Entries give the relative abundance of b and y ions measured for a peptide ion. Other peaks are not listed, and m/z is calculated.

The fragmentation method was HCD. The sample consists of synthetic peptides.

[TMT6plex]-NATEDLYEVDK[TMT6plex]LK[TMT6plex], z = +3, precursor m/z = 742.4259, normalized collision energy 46
344.2131=46 "b1+"
376.2757=40 "y1+"
415.2502=26 "b2+"
423.8125=18 "y3++"
481.3260=2 "y4++"
489.3598=21 "y2+"
516.2979=17 "b3+"
530.8602=4 "y5++"
595.3815=1 "y6++"
645.3405=16 "b4+"
676.9131=1 "y7++"
733.4551=2 "y8++"
760.3675=100 "b5+"
846.6177=10 "y3+"
868.9590=1 "b11++"
873.4515=27 "b6+"
961.6447=6 "y4+"
1036.5149=12 "b7+"
1060.7130=3 "y5+"
1165.5575=12 "b8+"
1189.7556=4 "y6+"
1264.6259=2 "b9+"
1352.8190=2 "y7+"
1379.6528=6 "b10+"

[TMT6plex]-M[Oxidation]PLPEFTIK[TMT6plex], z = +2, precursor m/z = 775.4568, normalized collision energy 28
376.2757=39 "y1+"
377.2056=100 "b1+"
474.2584=3 "b2+"
482.2893=12 "y6++"
489.3598=11 "y2+"
538.8313=1 "y7++"
587.3424=38 "b3+"
590.4075=10 "y3+"
737.4759=16 "y4+"
813.4378=4 "b5+"
866.5185=3 "y5+"
960.5062=3 "b6+"
963.5712=46 "y6+"
1061.5538=1 "b7+"
1076.6553=3 "y7+"
1173.7081=50 "y8+"

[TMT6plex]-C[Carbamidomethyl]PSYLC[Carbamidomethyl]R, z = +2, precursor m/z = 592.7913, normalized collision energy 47
175.1190=81 "y1+"
335.1496=17 "y2+"
390.2009=100 "b1+"
448.2337=11 "y3+"
487.2536=5 "b2+"
574.2856=65 "b3+"
611.2970=8 "y4+"
698.3290=8 "y5+"
737.3490=30 "b4+"
795.3818=33 "y6+"
850.4330=4 "b5+"

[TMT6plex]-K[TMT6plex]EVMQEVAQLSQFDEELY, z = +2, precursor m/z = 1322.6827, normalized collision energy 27
295.1652=1 "y2+"
587.4281=4 "b1+"
716.4707=5 "b2+"
751.4261=19 "b9++"
807.9681=18 "b10++"
815.3458=5 "y6+"
815.5391=7 "b3+"
851.4841=9 "b11++"
915.5134=22 "b12++"
943.4044=2 "y7+"
946.5796=6 "b4+"
989.0476=26 "b13++"
1030.4364=6 "y8+"
1046.5610=44 "b14++"
1074.6382=4 "b5+"
1111.0824=26 "b15++"
1143.5204=4 "y9+"
1175.6036=100 "b16++"
1203.6808=10 "b6+"
1232.1458=63 "b17++"
1271.5790=3 "y10+"
1302.7491=21 "b7+"
1342.6161=3 "y11+"
1373.7863=15 "b8+"
1501.8448=11 "b9+"
1614.9290=10 "b10+"
1701.9609=2 "b11+"

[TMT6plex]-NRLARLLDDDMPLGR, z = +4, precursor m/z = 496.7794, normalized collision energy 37
175.1190=21 "y1+"
221.6423=19 "y4++"
232.1404=9 "y2+"
250.6608=6 "b2++"
280.8504=5 "b5+++"
344.2131=1 "b1+"
345.2245=19 "y3+"
356.2397=2 "b7+++"
394.5821=36 "b8+++"
420.7719=2 "b5++"
432.9244=31 "b9+++"
442.2773=72 "y4+"
471.2667=100 "b10+++"
514.9468=11 "b11+++"
533.8560=1 "b7++"
547.2978=3 "b12+++"
547.6349=4 "y14+++"
573.3177=20 "y5+"
591.3694=5 "b8++"
648.8829=5 "b9++"
688.3447=8 "y6+"
706.3964=32 "b10++"
742.8981=2 "y13++"
771.9166=7 "b11++"
803.3716=5 "y7+"

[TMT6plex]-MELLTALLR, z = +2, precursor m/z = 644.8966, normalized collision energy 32
175.1190=100 "y1+"
288.2030=7 "y2+"
361.2107=30 "b1+"
401.2871=4 "y3+"
472.3242=7 "y4+"
490.2533=43 "b2+"
573.3719=14 "y5+"
603.3373=25 "b3+"
686.4559=18 "y6+"
716.4214=32 "b4+"
799.5400=36 "y7+"
817.4691=29 "b5+"
888.5062=71 "b6+"
928.5826=52 "y8+"
1001.5903=80 "b7+"
1114.6743=34 "b8+"

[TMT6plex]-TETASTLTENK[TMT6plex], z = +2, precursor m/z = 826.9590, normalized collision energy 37
331.2179=50 "b1+"
376.2757=74 "y1+"
460.2605=100 "b2+"
490.3187=78 "y2+"
561.3082=71 "b3+"
619.3613=42 "y3+"
632.3453=64 "b4+"
719.3773=51 "b5+"
720.4089=73 "y4+"
820.4250=59 "b6+"
833.4930=32 "y5+"
933.5090=42 "b7+"
934.5406=45 "y6+"
1021.5727=40 "y7+"
1034.5568=27 "b8+"
1092.6099=29 "y8+"
1163.5994=17 "b9+"
1193.6575=25 "y9+"
1277.6422=12 "b10+"
1322.7001=18 "y10+"

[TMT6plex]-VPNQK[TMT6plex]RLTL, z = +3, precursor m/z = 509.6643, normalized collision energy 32
132.1019=4 "y1+"
233.1496=11 "y2+"
329.2386=55 "b1+"
430.3000=3 "y5++"
494.3293=6 "y6++"
513.3290=22 "b5++"
540.3343=8 "b3+"
551.3507=2 "y7++"
599.8771=100 "y8++"